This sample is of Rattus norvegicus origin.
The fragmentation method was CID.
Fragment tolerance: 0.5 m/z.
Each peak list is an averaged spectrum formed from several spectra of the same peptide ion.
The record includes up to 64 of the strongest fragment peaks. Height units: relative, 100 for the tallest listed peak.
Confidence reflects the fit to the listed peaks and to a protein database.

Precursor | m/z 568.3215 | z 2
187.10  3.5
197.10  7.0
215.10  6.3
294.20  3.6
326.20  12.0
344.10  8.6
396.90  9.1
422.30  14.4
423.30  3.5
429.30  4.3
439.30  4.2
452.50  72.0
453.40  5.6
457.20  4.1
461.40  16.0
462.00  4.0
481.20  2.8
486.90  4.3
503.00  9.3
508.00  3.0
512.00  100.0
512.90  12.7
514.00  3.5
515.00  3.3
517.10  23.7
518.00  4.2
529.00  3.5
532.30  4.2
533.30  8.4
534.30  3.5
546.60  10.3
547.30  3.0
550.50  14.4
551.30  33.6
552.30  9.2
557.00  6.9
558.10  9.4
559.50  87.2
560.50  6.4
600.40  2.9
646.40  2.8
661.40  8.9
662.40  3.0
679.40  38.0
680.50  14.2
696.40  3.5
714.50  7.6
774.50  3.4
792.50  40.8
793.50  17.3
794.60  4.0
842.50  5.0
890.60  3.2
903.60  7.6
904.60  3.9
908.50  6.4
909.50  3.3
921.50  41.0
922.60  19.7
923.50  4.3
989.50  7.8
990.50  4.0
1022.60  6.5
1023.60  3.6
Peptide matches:
  ITEIKEGAFK (prob. 0.55)
  LTELQEKFK (prob. 0.35)
Matched peaks (first sequence):
512.00: y9^2
559.50: p-18^2
452.50: y8-18^2
921.50: y8
792.50: y7
679.40: y6
551.30: y5
922.60: y8 isotope
793.50: y7 isotope
461.40: y8^2
422.30: y4
680.50: y6 isotope
326.20: b3-18
503.00: y9-18^2
552.30: y5 isotope
396.90: y7^2
661.40: y6-18
344.10: b3
533.30: y5-18
989.50: b9
714.50: b6
903.60: y8-18
197.10: b2-18
1022.60: y9
215.10: b2
842.50: b8
429.30: a4
439.30: b4-18
457.20: b4
990.50: b9 isotope
904.60: y8-18 isotope
294.20: y2
1023.60: y9 isotope
696.40: b6-18
187.10: a2
423.30: y4 isotope
774.50: y7-18